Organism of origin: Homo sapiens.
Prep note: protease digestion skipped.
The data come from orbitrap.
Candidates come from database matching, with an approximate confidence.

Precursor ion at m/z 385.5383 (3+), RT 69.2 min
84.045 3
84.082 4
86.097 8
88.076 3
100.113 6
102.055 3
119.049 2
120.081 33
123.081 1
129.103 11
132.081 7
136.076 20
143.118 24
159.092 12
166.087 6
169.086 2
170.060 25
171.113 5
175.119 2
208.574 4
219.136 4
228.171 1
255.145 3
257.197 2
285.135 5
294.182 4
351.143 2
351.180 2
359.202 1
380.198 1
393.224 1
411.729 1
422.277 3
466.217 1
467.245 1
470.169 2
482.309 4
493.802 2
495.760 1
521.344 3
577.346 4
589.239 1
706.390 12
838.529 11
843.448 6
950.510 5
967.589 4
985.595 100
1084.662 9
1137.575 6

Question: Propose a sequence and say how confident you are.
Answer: WENGFVKKF, almost certain

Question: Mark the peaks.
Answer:
  84.045 imm(E-H2O)
  84.082 imm(K-NH3)
  102.055 imm(E)
  120.081 imm(F)
  159.092 imm(W)
  166.087 y1
  294.182 y2
  411.729 y7-NH3²⁺
  422.277 y3
  470.169 b4-NH3
  521.344 y4
  950.510 y8-H2O

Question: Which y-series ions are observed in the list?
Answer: y1, y2, y3 and y4.